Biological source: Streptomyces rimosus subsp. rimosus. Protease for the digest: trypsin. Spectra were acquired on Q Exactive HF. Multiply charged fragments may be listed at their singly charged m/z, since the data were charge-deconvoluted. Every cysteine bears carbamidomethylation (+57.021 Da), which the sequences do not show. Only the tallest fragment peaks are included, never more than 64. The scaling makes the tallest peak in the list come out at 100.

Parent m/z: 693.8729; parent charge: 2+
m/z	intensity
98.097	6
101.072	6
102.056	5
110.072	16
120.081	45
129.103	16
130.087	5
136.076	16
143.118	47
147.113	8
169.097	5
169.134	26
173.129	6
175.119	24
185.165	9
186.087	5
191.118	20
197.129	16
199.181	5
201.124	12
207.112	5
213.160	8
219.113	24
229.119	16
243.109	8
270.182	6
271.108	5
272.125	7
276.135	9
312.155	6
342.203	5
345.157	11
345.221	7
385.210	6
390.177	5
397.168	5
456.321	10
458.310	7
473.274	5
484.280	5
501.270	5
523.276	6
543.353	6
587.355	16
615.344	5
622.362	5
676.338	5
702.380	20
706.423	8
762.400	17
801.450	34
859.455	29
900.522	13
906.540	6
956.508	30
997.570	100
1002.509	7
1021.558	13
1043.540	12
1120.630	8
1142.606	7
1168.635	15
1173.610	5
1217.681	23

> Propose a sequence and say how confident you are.
FAGNPVVDEIGIR
P(correct): 99%
Lower-ranked matches: nothing close

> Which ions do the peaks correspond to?
- 102.056: imm(E)
- 120.081: imm(F)
- 175.119: y1
- 191.118: a2
- 219.113: b2
- 243.109: internal AGN
- 276.135: b3
- 390.177: b4
- 458.310: y4
- 587.355: y5
- 702.380: y6
- 801.450: y7
- 900.522: y8
- 997.570: y9
- 1168.635: y11